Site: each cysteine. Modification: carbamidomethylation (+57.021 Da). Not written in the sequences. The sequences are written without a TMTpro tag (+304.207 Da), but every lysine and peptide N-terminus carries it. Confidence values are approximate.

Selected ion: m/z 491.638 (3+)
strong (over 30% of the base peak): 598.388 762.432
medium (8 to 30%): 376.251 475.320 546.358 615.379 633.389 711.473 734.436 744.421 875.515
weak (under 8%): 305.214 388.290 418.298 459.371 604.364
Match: AVASEIFK 0.99
Calculated monoisotopic mass: 1471.8896 Da
Explained intensity: 98%
Bonds covered: 6 of 7
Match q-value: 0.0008
Source protein: Unconventional myosin-Ic (MYO1C, O00159)
Protein positions: 875-882
Residues the ladder does not order: F7-K8
Marked peaks: 598.388: y2, 711.473: y3, 376.251: b1, 475.320: b2, 546.358: b3, 633.389: b4, 762.432: b5, 875.515: b6, 615.379: b4-H2O, 744.421: b5-H2O, 734.436: a5, 305.214: whole tag

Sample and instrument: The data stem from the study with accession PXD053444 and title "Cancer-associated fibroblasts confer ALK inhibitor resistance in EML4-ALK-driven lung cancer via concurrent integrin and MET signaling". The biological source of the sample is Homo sapiens. Cleaved with trypsin. Run on Q Exactive.